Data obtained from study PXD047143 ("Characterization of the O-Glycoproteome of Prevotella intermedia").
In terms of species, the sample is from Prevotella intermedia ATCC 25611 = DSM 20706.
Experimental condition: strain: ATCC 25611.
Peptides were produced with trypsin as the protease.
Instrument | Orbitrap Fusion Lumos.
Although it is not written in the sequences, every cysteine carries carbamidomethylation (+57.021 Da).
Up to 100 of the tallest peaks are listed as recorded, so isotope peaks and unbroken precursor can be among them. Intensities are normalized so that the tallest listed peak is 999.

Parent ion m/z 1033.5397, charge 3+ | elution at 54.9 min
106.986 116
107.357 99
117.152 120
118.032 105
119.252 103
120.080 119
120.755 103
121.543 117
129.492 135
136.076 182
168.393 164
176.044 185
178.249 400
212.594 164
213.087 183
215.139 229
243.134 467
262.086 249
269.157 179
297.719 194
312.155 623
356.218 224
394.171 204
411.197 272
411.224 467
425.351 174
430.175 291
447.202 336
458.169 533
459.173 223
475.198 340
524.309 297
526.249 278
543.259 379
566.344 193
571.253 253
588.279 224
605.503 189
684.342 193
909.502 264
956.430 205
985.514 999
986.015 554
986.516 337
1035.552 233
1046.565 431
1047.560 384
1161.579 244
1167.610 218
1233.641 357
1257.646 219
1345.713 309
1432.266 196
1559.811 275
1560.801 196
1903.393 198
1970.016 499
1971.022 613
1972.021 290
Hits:
* GGM[+15.9949]NVILEISVPDVVDVLADHKTDAAYLK	probable
Modified residues: oxidation on M3
Formula: C137H224N34O45S
Mass error: -1.1 ppm
Bonds covered: 9 of 28
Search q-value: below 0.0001
Measured neutral mass: 3097.597 Da
Residues the ladder does not order: G1-M3, N4-V5, L7-V11, P12-V15, D16-V17, L18-A19, K22-K29
Marked peaks: Imm-Y 136.076 | b3 262.086 | int(VPD) 312.155 | int(ILE) 356.218 | b5-CH4SO 411.197 | int(VPDV) 411.224 | a5 447.202 | b5-NH3 458.169 | b5-NH3 isotope 459.173 | b5 475.198 | int(PDVVD) 526.249 | b6-NH3 571.253 | b6 588.279 | b7-NH3 684.342 | y8 909.502 | y18++ 985.514 | y18++ isotope 986.015 | y18++ 2nd isotope 986.516 | y9 1046.565 | y9 isotope 1047.560 | y10 1161.579 | y12 1345.713 | y14 1559.811 | y18 1970.016 | y18 isotope 1971.022 | y18 2nd isotope 1972.021